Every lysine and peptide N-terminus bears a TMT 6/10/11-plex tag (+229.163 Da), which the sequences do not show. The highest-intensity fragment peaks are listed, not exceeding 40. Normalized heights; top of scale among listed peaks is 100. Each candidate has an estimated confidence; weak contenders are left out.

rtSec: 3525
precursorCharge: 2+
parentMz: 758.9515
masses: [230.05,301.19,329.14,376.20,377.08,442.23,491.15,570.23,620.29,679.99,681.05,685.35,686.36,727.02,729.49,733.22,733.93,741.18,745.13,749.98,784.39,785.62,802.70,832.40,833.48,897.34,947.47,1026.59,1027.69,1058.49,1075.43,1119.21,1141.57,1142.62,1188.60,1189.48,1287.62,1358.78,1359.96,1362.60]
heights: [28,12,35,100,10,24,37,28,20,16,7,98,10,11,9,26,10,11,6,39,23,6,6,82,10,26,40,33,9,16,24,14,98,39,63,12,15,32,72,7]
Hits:
#1 VIQDVLEDK (near certain)
Modifications: only the fixed ones | Elemental formula: C62[13C]8H119N13[15N]2O21 | Calculated mass: 1515.8914 Da | From protein: Ras GTPase-activating-like protein IQGAP3 (IQGAP3, Q86VI3) | Measured neutral mass: 1515.888 Da | Order taken from the database: none
Fragment matches: y1 at 376.20 | b4 at 685.35 | b8 at 1141.57 | y5 at 832.40 | y8 at 1188.60 | y6 at 947.47 | prec-18^2 at 749.98 | b8 M+1 at 1142.62 | y2 at 491.15 | b1 at 329.14 | b7 at 1026.59 | b3 at 570.23 | y4 at 733.22 | b6 at 897.34 | b2 at 442.23 | y7 at 1075.43 | b5 at 784.39 | y3 at 620.29 | y7-17 at 1058.49 | a1 at 301.19 | y8 M+1 at 1189.48 | b4 M+1 at 686.36 | y1 M+1 at 377.08 | y5 M+1 at 833.48 | b7 M+1 at 1027.69

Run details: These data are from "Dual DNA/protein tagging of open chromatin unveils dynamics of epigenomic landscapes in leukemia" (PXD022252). Organism: Homo sapiens. The sample: material: nuclear lysate; extract: streptavidin enrichment of biotin-tagged chromatin proteins. Digestion enzyme: trypsin. Instrument used: LTQ Orbitrap. Fragmentation used: CID. Low-resolution MS/MS; allow 0.5 m/z on fragment masses.